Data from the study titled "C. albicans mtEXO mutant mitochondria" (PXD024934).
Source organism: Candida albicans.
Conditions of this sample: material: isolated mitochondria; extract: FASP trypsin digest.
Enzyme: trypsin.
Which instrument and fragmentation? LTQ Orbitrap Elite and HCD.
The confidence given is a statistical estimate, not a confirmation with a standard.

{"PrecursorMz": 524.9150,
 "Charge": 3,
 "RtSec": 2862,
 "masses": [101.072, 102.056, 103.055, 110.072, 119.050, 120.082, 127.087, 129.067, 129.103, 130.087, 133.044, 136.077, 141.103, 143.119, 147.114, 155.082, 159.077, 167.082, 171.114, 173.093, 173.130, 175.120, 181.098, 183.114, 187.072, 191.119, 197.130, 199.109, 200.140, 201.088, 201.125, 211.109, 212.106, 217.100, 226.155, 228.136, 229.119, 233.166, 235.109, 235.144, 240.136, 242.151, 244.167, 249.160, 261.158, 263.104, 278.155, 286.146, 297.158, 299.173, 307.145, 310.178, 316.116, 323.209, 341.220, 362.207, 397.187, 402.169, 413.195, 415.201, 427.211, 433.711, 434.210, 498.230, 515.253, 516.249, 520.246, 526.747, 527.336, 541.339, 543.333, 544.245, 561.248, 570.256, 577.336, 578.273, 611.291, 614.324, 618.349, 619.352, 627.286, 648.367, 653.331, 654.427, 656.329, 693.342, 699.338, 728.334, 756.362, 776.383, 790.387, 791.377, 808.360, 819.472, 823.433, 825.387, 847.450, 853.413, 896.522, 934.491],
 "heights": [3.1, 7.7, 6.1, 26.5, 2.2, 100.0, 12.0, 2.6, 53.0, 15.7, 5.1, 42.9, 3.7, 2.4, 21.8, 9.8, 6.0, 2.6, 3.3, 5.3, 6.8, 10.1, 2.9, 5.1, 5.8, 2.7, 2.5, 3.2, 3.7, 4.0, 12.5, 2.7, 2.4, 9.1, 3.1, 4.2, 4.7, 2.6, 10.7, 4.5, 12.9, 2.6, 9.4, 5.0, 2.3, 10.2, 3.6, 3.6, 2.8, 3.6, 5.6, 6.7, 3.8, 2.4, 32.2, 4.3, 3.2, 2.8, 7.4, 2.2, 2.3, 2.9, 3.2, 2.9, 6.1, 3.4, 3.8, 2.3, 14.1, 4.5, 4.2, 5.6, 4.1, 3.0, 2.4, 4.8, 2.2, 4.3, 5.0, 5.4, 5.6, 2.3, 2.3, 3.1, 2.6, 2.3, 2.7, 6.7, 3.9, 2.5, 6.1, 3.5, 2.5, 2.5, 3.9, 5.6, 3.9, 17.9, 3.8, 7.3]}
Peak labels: y1 at 147.114 | y2 at 310.178 | y5 at 699.338 | y6 at 756.362 | y7 at 853.413 | y7++ at 427.211 | b2 at 263.104 | y1-H2O at 129.103 | y1-NH3 at 130.087 | y3-H2O++ at 211.109 | y10-H2O++ at 611.291 | a2 at 235.109 | internal DAE at 316.116 | internal PGPY at 415.201 | internal PGPYE at 544.245 | imm. E at 102.056 | imm. F at 120.082 | imm. Y at 136.077
First choice: FDAEEKPGPYEYK, 99%
Elemental formula: C73H101N15O24
Calculated mass: 1571.7144 Da
Mass error: +5.6 ppm
Matched intensity: 42%
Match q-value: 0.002
Protein's organism: Candida albicans
Precursor neutral mass: 1571.723 Da
Another precursor seems to contribute: GPNQISLPPK (2+, m/z 525.80): b2 at 155.082 | y2 at 244.167 | y3 at 341.220 | b4 at 397.187 | y5 at 541.339 | y6 at 654.427 | y8 at 896.522